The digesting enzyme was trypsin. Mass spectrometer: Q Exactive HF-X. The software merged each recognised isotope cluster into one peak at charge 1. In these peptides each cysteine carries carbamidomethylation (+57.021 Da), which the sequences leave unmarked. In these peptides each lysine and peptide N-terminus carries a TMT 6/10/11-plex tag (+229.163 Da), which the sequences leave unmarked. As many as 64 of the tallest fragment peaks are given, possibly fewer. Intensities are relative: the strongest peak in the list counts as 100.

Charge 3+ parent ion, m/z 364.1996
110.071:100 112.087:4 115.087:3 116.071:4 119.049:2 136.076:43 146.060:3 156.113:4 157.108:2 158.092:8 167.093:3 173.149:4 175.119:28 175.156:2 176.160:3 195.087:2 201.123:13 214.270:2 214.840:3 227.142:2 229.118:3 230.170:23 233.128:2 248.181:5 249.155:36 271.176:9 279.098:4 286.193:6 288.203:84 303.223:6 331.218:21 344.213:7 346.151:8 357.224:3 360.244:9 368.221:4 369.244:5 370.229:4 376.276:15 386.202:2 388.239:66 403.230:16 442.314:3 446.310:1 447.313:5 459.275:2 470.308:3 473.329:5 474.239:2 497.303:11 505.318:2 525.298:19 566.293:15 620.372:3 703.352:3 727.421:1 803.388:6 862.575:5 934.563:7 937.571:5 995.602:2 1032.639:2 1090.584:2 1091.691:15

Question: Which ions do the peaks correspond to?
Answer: y1+ 175.119; y2+ 288.203; y3+ 403.230; y4+ 566.293; y5+ 703.352; b1+ 331.218; b2+ 388.239; b3+ 525.298; b5+ 803.388; y1-H2O+ 157.108; y1-NH3+ 158.092; y2-NH3+ 271.176; y3-NH3+ 386.202; b2-H2O+ 370.229; a1+ 303.223; a2+ 360.244; a3+ 497.303; precursor+ 1090.584; int. GH-CO 167.093; int. GH 195.087; int. DL-CO 201.123; int. DL 229.118; int. YD 279.098; imm. H 110.071; imm. R-NH3 112.087; imm. Y 136.076; cleaved tag 230.170

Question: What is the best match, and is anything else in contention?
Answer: TGHYDLR (prob. 99%)